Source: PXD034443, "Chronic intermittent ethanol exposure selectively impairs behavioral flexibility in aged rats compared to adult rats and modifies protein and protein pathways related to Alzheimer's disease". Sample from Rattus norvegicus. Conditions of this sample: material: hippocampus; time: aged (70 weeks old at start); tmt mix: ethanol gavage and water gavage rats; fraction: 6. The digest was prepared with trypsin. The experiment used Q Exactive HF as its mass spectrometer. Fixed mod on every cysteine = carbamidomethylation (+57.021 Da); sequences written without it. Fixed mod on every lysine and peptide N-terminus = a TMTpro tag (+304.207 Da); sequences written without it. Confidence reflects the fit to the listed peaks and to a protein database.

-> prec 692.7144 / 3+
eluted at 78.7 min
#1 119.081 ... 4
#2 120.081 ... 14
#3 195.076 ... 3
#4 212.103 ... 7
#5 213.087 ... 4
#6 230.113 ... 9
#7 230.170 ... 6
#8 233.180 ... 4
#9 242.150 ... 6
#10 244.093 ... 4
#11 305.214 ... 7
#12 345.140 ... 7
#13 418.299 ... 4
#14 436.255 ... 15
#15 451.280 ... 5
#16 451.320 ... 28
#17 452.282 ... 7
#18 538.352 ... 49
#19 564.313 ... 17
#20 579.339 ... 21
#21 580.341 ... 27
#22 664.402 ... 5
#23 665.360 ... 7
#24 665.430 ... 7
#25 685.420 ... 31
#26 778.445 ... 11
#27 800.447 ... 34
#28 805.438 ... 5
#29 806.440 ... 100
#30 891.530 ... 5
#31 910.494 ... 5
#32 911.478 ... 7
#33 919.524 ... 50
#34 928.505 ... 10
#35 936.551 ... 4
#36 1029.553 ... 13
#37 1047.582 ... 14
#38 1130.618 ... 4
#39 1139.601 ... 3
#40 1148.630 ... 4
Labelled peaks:
120.081,imm. F
212.103,QT-H2O internal
230.113,QT internal
242.150,LQ internal
244.093,QD internal
305.214,intact tag
345.140,TQD internal
436.255,b1
451.320,y1
538.352,y2
564.313,b2
665.360,a3
685.420,y3
778.445,a4
800.447,y4
806.440,b4
891.530,a5
910.494,y5-H2O
911.478,y5-NH3
919.524,b5
928.505,y5
1029.553,y6
1047.582,b6
1130.618,b7-H2O
1139.601,y7-H2O
1148.630,b7
Possible sequences:
#1 MQELLQTQDFSK | confident
Mods: only the fixed ones; Precursor error: -0.2 ppm; Matched intensity: 81%; Cleavages seen: 10 of 11; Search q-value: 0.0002; Species: Rattus norvegicus; Measured neutral mass: 2075.121 Da